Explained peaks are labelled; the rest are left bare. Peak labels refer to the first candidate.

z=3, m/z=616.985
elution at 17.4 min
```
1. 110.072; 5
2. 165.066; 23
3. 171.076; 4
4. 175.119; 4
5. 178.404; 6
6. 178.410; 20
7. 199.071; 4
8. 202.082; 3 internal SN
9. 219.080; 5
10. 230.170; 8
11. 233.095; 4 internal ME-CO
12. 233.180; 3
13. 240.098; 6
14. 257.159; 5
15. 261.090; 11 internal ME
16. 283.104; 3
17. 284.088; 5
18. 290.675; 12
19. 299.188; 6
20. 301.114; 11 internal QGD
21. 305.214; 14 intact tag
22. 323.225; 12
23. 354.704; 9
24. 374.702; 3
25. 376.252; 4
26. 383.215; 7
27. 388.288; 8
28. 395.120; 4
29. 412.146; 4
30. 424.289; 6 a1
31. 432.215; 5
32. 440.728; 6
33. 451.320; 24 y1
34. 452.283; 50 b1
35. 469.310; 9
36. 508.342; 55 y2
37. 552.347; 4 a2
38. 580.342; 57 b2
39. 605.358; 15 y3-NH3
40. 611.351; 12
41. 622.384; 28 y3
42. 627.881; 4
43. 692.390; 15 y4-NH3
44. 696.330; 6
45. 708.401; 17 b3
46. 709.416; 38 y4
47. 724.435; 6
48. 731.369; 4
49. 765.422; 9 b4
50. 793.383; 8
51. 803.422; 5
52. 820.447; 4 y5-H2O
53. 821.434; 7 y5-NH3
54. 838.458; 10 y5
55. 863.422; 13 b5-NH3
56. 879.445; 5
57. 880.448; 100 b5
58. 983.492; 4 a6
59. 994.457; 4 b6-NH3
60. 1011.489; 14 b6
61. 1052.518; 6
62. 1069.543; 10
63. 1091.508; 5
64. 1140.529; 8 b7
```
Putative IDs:
* [TMTpro]-FQQGDMESNGK[TMTpro] (prob. 99%)
Chemical formula: C66[13C]14H127N17[15N]4O26S
Theoretical neutral mass: 1847.9333 Da
Explained intensity: 67%
Cleavages seen: 10 of 10
Order not shown by the fragments: none

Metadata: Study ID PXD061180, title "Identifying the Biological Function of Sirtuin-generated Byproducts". Species: Homo sapiens. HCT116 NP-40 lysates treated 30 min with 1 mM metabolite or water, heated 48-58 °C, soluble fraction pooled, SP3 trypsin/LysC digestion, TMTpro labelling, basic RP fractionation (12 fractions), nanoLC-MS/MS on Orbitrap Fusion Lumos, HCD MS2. Sample details: strain: HCT116; material: cell lysate; extract: soluble fraction after 48-58 °C heat gradient; multiplexed treatments: water control, O-acetyl-ADP-ribose, ADP-ribose, nicotinamide, NAD, AMP (1 mM each). Enzyme used for proteolysis: trypsin. Instrument and fragmentation method: Orbitrap Fusion Lumos, HCD.